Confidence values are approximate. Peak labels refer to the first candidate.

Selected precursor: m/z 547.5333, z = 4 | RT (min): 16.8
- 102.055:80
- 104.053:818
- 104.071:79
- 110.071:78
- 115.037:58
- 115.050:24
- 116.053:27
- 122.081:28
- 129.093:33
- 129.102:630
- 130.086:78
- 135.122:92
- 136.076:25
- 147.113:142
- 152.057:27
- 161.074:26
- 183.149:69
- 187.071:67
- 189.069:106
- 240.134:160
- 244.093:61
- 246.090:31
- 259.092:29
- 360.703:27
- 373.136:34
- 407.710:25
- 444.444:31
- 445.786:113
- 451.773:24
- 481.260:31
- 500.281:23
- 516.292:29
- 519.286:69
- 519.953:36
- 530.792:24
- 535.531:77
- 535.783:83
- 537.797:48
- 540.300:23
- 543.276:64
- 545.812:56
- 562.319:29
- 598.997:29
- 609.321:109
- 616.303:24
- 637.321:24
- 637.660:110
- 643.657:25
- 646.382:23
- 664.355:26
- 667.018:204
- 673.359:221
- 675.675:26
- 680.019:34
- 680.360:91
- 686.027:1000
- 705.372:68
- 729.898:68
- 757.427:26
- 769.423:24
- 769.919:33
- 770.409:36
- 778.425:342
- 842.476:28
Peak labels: 147.113 = y1 +K | 646.382 = y6 | 451.773 = y8++ +KQ | 516.292 = y9++ +E | 609.321 = y11++ +GE | 673.359 = y13++ +GA | 729.898 = y14++ +I | 778.425 = y15++ +P | 519.286 = y15+++ | 842.476 = y16++ +K | 667.018 = y19+++ +GEE | 686.027 = y20+++ +G | 189.069 = b2 +MG | 246.090 = b3 +G | 129.102 = y1-H2O | 130.086 = y1-NH3 | 500.281 = y5-H2O | 757.427 = y7-NH3 | 664.355 = y13-H2O++ | 769.423 = y15-H2O++ | 769.919 = y15-NH3++ | 161.074 = a2 | 543.276 = prec-NH3++++ | 115.050 = int(GG) | 187.071 = int(GE) | 244.093 = int(GGE) | 259.092 = int(EE) | 373.136 = int(GGEE) | 102.055 = immonium E | 104.053 = immonium M
Putative peptide: MGGEEKPIGAGEEKQKEGGKK
Estimated probability: 0.99
Other contenders: nothing close
Mods: none
Formula: C91H155N27O33S
Calculated monoisotopic mass: 2186.1001 Da
Matched intensity: 72%
Bond coverage: 12 of 20
Protein's organism: Homo sapiens
Neutral mass: 2186.104 Da

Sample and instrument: Sampled organism(s): Homo sapiens. The enzyme used for digestion was trypsin. Fragmented using HCD.